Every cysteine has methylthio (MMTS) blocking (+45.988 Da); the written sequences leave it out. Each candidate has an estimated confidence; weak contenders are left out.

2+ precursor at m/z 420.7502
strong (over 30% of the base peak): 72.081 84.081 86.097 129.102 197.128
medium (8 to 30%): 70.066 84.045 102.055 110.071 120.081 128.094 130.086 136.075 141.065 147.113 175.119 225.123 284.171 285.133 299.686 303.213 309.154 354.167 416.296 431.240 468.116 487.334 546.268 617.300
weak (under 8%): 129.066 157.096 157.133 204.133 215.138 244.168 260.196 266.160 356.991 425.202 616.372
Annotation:
m/z 175.119: y1 +R
m/z 303.213: y2 +K
m/z 416.296: y3 +L
m/z 487.334: y4 +A
m/z 244.168: y4^2+
m/z 616.372: y5 +E
m/z 225.123: b2 +[Gln->pyro-Glu]-QL
m/z 354.167: b3 +E
m/z 425.202: b4 +A
m/z 299.686: y5-H2O^2+
m/z 84.045: a1
m/z 197.128: a2
m/z 84.081: immonium K-NH3
m/z 86.097: immonium L/I
m/z 102.055: immonium E
Call: [Gln->pyro-Glu]-QLEALKR (confidence 99%)
Monoisotopic mass: 839.4865 Da | Error: -0.8 ppm | Explained intensity: 51% | Cleavages seen: 5 of 6 | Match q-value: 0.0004 | Source protein: Cytidine deaminase (CDD1, Q06549)

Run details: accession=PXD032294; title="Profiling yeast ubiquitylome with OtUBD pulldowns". Sample organism: Saccharomyces cerevisiae. The digesting enzyme was trypsin. What were the spectra measured on? Q Exactive.